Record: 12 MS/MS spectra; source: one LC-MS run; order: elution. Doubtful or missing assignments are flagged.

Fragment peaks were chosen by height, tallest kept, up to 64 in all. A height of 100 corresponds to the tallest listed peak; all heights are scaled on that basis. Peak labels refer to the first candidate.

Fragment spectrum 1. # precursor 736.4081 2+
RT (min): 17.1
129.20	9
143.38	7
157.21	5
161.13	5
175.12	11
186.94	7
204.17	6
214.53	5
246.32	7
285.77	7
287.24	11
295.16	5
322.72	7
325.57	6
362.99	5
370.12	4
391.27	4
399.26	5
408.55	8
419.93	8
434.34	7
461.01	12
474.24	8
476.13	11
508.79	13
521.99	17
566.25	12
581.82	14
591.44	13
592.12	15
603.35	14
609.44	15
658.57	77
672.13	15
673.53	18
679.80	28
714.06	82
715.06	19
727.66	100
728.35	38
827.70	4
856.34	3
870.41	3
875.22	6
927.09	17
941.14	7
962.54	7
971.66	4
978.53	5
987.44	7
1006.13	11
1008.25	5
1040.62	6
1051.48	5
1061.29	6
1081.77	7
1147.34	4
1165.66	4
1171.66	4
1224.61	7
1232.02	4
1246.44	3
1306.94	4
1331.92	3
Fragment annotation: no ion series assigned
Candidate: no reliable match

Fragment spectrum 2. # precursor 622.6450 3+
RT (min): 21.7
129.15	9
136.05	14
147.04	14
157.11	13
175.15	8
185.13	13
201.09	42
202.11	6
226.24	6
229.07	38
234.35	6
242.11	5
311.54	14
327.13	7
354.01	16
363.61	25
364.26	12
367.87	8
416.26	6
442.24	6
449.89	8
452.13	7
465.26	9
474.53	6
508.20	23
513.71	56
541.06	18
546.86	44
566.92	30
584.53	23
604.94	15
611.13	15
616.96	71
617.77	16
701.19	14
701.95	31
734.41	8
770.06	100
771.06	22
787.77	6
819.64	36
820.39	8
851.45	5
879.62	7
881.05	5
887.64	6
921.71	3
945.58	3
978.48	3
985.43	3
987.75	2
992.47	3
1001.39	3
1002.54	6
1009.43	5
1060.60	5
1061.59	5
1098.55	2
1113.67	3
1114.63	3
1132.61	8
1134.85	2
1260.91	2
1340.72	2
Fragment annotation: 147.04 is y1 +K, 978.48 is y10, 1132.61 is y12 +PG, 566.92 is y12²⁺, 701.19 is y14²⁺ +RL, 770.06 is y15²⁺ +H, 513.71 is y15³⁺, 819.64 is y16²⁺ +V, 546.86 is y16³⁺, 584.53 is y17³⁺ +L, 229.07 is b2 +DL, 465.26 is b4 +VH, 311.54 is b5²⁺ +R, 734.41 is b6 +L, 367.87 is b6²⁺, 416.26 is b7²⁺ +P, 945.58 is b9 +GG, 354.01 is b10³⁺ +N, 1260.91 is b12 +NS, 129.15 is y1-H2O, 851.45 is b17-H2O²⁺, 201.09 is a2, 616.96 is precursor-H2O³⁺
Candidate: DLVHRLPGGNNSNNSGSK
Confidence: 0.99

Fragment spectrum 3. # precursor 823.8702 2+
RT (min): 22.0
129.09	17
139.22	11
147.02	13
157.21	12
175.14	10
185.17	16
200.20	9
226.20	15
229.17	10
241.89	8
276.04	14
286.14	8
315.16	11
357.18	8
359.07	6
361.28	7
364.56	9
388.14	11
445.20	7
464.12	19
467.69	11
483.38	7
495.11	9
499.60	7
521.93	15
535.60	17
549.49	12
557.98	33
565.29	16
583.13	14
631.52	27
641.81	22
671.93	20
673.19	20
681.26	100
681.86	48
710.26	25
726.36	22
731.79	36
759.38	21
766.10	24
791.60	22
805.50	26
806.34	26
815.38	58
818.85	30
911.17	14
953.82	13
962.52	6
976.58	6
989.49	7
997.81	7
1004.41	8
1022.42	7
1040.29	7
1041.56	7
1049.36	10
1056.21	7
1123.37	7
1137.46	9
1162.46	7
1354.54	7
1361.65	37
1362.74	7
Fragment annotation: 147.02 is y1 +K, 276.04 is y2 +E, 1361.65 is y12, 681.26 is y12²⁺, 731.79 is y13²⁺ +T, 185.17 is b2 +SP, 286.14 is b3 +T, 1040.29 is b10, 129.09 is y1-H2O, 357.18 is y3-H2O, 1004.41 is y9-H2O, 1123.37 is b11-H2O, 1354.54 is b13-NH3, 157.21 is a2, 483.38 is a5, 1362.74 is y12 isotope
Candidate: SPTPQNQDGDTMVEK
Confidence: 0.75
Other possibilities: none of these, 0.25

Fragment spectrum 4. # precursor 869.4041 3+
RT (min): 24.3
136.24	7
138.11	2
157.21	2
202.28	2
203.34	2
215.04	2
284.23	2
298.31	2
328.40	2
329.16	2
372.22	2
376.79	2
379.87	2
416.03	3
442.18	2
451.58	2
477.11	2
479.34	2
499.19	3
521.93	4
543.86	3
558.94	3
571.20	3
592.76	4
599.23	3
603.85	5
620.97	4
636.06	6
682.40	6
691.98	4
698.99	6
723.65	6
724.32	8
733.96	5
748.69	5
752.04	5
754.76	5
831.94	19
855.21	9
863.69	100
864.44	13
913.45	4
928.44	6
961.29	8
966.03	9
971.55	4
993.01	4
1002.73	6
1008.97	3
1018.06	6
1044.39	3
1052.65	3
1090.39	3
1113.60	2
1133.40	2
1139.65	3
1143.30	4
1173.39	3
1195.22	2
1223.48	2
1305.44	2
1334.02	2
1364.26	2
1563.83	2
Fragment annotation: no ion series assigned
Candidate: not identified

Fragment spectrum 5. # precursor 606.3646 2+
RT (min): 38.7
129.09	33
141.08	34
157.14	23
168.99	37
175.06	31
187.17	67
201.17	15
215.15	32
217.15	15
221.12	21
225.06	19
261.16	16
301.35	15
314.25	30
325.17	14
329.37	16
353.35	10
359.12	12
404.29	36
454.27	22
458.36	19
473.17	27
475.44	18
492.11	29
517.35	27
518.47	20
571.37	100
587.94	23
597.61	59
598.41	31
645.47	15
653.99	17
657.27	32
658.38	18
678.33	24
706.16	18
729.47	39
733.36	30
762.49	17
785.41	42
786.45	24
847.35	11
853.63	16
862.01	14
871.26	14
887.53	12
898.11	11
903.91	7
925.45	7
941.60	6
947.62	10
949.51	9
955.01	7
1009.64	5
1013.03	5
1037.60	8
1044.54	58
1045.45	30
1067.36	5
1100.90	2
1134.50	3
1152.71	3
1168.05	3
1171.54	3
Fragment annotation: 175.06 is y1 +R, 359.12 is y3 +AL, 473.17 is y4 +N, 458.36 is b4, 571.37 is b5 +L, 853.63 is b8 +PAN, 157.14 is y1-H2O, 925.45 is y9-NH3, 353.35 is b3-H2O, 129.09 is a1, 1009.64 is a10, 597.61 is precursor-H2O²⁺
Candidate: RLTSLPANALR
Confidence: 0.55
Other possibilities: none of these, 0.45

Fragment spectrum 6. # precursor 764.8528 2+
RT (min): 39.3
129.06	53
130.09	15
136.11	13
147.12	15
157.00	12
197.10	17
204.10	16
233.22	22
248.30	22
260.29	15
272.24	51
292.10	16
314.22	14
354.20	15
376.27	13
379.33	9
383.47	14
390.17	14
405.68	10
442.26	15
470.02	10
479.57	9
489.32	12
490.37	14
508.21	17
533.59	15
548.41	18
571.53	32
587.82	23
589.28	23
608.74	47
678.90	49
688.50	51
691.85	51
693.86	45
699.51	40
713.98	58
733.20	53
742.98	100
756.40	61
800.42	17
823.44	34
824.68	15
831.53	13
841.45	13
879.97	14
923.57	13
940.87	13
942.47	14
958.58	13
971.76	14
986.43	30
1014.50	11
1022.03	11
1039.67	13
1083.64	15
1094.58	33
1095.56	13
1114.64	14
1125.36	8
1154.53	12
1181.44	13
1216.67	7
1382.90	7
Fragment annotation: no ion series assigned
Candidate: unidentified

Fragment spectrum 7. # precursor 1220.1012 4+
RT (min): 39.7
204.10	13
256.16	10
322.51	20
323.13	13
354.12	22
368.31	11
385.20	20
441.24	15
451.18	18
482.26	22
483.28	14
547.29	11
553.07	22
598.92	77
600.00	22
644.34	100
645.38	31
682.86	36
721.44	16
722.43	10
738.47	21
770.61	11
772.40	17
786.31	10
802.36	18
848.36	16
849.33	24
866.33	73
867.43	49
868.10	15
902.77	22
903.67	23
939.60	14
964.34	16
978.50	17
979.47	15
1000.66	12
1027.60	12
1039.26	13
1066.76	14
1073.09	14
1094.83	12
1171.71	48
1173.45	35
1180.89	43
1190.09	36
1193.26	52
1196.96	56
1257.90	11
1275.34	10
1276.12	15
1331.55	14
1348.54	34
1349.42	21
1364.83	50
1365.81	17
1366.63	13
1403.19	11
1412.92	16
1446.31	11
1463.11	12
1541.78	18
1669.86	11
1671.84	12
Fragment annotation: no ion series assigned
Candidate: no peptide assigned

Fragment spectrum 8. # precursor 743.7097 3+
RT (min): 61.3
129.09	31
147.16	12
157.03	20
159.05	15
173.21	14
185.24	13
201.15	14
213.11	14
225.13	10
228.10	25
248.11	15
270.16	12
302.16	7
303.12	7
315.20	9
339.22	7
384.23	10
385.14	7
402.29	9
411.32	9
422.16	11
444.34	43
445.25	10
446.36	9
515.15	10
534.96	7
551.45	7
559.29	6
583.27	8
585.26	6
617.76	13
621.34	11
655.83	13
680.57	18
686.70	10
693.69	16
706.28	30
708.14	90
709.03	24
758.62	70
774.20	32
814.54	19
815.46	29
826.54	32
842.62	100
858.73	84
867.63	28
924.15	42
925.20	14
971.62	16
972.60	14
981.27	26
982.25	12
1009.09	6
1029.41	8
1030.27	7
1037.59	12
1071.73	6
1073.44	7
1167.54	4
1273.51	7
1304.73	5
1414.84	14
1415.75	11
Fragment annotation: no ion series assigned
Candidate: unassigned

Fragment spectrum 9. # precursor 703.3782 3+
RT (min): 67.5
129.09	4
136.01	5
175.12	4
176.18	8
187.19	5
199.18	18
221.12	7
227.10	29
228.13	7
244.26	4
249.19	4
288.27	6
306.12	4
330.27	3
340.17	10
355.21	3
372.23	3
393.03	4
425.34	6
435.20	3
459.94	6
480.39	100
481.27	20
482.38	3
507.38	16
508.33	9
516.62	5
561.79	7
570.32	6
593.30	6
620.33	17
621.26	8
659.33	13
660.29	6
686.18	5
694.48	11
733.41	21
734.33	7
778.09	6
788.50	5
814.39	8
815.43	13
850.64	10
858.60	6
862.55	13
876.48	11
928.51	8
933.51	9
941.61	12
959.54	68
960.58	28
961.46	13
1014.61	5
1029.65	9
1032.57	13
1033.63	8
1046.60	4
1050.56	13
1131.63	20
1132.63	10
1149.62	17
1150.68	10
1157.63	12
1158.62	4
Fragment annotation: 175.12 is y1 +R, 507.38 is y4 +NMS, 620.33 is y5 +L, 733.41 is y6 +L, 862.55 is y7 +E, 959.54 is y8 +P, 480.39 is y8²⁺, 941.61 is y17²⁺, 227.10 is b2 +LI, 876.48 is b8, 1050.56 is b10 +SS, 1149.62 is b11 +V, 1032.57 is b10-H2O, 1131.63 is b11-H2O, 199.18 is a2, 621.26 is y5 isotope, 734.33 is y6 isotope, 960.58 is y8 isotope, 1033.63 is b10-H2O isotope, 1132.63 is b11-H2O isotope, 1150.68 is b11 isotope
Candidate: LIGQVHEVSSVPELLNMSR
Confidence: 0.99

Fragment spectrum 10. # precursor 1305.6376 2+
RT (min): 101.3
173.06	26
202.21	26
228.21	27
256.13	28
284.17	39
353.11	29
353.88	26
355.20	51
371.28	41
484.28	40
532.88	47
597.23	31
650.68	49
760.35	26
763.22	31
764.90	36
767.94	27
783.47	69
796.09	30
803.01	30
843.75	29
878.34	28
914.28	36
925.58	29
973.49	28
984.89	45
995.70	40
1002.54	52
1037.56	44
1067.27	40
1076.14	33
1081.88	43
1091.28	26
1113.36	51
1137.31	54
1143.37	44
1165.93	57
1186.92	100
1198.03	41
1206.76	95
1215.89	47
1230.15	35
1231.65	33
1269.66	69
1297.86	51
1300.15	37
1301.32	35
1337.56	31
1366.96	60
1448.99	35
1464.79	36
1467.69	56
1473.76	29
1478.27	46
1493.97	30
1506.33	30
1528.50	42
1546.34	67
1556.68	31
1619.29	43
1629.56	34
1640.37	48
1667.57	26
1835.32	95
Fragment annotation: no ion series assigned
Candidate: unknown

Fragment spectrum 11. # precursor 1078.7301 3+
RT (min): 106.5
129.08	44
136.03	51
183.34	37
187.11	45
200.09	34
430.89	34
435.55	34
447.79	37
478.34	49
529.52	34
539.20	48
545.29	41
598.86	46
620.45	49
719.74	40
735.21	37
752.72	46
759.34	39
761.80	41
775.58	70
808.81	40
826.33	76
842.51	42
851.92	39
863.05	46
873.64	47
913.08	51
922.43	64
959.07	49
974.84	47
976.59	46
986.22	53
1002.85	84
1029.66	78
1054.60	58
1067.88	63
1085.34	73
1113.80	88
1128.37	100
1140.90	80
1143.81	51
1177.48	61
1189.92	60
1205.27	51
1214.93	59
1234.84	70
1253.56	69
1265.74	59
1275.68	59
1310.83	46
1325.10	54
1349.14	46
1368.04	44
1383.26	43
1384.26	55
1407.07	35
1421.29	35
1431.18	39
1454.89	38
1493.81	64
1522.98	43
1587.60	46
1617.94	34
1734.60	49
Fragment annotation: no ion series assigned
Candidate: none found

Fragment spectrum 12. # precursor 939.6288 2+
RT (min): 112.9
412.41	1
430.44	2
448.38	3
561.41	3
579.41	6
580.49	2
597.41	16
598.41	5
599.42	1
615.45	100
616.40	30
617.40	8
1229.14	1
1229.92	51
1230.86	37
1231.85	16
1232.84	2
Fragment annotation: no ion series assigned
Candidate: no reliable match

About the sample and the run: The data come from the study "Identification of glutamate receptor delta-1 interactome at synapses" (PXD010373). Material from Mus musculus was analysed. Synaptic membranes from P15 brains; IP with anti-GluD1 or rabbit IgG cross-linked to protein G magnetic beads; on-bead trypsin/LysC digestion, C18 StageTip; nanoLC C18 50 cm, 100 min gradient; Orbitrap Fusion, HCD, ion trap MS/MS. The sample: strain: Swiss; material: brain synaptic membrane fraction; time: postnatal day 15; extract: immunoprecipitation, on-bead tryptic digest. The digestion used trypsin. Mass spectrometer Orbitrap Fusion Lumos, fragmentation HCD. The fragment scans are low resolution (about ±0.5 m/z).